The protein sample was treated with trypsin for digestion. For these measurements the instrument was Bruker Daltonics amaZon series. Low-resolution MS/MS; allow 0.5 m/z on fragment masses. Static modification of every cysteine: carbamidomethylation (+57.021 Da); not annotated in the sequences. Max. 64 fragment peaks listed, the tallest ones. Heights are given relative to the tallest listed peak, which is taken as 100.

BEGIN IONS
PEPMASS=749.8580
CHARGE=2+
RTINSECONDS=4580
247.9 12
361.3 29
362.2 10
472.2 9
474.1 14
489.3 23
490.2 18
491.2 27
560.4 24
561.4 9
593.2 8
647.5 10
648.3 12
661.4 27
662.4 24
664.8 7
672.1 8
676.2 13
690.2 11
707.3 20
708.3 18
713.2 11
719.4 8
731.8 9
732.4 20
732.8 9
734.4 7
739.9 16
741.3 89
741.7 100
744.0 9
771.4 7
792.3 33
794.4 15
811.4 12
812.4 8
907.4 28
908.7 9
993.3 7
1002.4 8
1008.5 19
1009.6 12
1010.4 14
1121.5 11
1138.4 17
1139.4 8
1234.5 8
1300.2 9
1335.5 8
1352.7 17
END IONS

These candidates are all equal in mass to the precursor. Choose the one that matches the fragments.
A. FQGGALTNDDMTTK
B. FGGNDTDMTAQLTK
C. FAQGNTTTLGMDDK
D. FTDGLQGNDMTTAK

The answer is B, FGGNDTDMTAQLTK.

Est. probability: 99%
Marked peaks:
m/z 741.7: prec-NH3 2+
m/z 741.3: prec-H2O 2+
m/z 792.3: y7
m/z 361.3: y3
m/z 907.4: y8
m/z 661.4: y6
m/z 491.2: b5
m/z 560.4: y5
m/z 489.3: y4
m/z 707.3: b7
m/z 1008.5: y9
m/z 1352.7: b13
m/z 1138.4: b11
m/z 474.1: b5-NH3
m/z 1010.4: b10
m/z 1009.6: y9 iso1
m/z 648.3: y12 2+
m/z 1121.5: b11-NH3
m/z 690.2: b7-NH3
m/z 362.2: y3 iso1
m/z 561.4: y5 iso1
m/z 472.2: y4-NH3
m/z 1139.4: b11 iso1
m/z 1234.5: b12-NH3
m/z 1335.5: b13-NH3
m/z 993.3: b10-NH3